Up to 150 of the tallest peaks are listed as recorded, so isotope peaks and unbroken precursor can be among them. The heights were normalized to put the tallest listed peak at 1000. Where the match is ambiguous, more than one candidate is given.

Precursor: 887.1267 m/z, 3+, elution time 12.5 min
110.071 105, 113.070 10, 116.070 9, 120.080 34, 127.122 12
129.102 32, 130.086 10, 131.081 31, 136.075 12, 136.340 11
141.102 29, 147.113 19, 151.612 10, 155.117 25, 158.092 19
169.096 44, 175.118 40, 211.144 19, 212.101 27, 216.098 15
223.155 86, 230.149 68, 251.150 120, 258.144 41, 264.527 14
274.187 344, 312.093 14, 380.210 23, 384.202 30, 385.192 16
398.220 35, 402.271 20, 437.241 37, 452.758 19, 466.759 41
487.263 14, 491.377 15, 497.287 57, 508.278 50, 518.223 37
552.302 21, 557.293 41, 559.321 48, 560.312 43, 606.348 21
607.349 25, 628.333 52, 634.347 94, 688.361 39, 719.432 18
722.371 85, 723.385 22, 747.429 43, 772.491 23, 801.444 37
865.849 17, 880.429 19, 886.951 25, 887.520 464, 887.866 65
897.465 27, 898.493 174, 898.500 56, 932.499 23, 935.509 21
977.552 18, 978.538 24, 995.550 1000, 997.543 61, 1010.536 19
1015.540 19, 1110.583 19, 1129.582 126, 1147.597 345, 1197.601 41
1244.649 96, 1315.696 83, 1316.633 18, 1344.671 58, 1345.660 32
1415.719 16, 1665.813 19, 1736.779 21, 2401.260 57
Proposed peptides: {"HLFVHIGQTNPAFSDPPLEAVDVR": "very strong"}
Formula: C121H183N33O35
Theoretical neutral mass: 2658.3554 Da
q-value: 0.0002
Observed mass: 2658.358 Da
Order not shown by the fragments: H1-L2, G7-Q8, T9-N10, A20-D22
Marked peaks: 110.071 imm(H), 120.080 imm(F), 141.102 internal-PA-CO, 158.092 y1-NH3, 169.096 internal-PA, 175.118 y1, 211.144 internal-PL, 212.101 internal-NP, 216.098 internal-TN, 223.155 a2, 251.150 b2, 274.187 y2, 380.210 b3-H2O, 384.202 internal-FVH, 398.220 b3, 437.241 internal-PPLE, 466.759 b8++, 497.287 b4, 508.278 b9-H2O++, 518.223 internal-PAFSD, 559.321 y5, 606.348 a5, 634.347 b5, 688.361 y6, 719.432 a6, 747.429 b6, 801.444 y7, 898.500 y8, 932.499 b8, 977.552 y9-H2O, 978.538 y9-NH3, 995.550 y9, 1015.540 b9-H2O, 1110.583 y10, 1129.582 b10-H2O, 1147.597 b10, 1197.601 y11, 1244.649 b11, 1315.696 b12, 1344.671 y12, 1415.719 y13

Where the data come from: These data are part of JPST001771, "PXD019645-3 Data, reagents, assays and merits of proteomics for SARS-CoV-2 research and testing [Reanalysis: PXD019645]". Conditions of this sample: material: cells. Proteolytic enzyme: trypsin. Mass spectrometer: Orbitrap Fusion Lumos.